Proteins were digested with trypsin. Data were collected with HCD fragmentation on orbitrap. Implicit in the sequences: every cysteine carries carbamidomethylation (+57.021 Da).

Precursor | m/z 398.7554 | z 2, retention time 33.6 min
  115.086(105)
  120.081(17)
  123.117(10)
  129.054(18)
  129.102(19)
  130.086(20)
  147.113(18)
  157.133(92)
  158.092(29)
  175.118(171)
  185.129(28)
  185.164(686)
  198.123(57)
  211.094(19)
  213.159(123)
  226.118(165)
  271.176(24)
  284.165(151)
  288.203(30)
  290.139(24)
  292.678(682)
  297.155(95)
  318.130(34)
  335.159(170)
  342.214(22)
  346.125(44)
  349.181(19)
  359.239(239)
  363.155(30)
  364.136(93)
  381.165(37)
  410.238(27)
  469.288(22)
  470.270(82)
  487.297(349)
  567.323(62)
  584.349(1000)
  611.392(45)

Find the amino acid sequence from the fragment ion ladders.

Precursor m/z = 398.7554, charge = 2+, neutral mass = 795.496 Da.

y ions: C-terminus first, starting mass water plus a proton (19.018):
y1 175.118: +156.100 = R
y2 288.203: +113.085 = L/I
y3 359.239: +71.036 = A
y4 487.297: +128.058 = Q
y5 584.349: +97.052 = P
Final y -> MH+: 212.15 = a mass that would fit L/I + V

Combined: <gap 212.15>PQALR. These steps give only the mass of each gap. Read L as L or I.

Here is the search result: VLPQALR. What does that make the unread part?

- VL: calculated 212.152, observed 212.15
Total: 795.497 Da calculated, 795.496 Da from the precursor.

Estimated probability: 99%
Assigned peaks: y5 = 584.349, a2 = 185.164, y5²⁺ = 292.678, y4 = 487.297, y3 = 359.239, y1 = 175.118, internal-PQ = 226.118, y5-NH3²⁺ = 284.165, b2 = 213.159, internal-PQA = 297.155, internal-AL-CO = 157.133, y4-NH3 = 470.270, y5-NH3 = 567.323, internal-PQ-CO = 198.123, y2 = 288.203, y1-NH3 = 158.092, internal-AL = 185.129, internal-LPQA = 410.238, y2-NH3 = 271.176, y3-NH3 = 342.214, y4-H2O = 469.288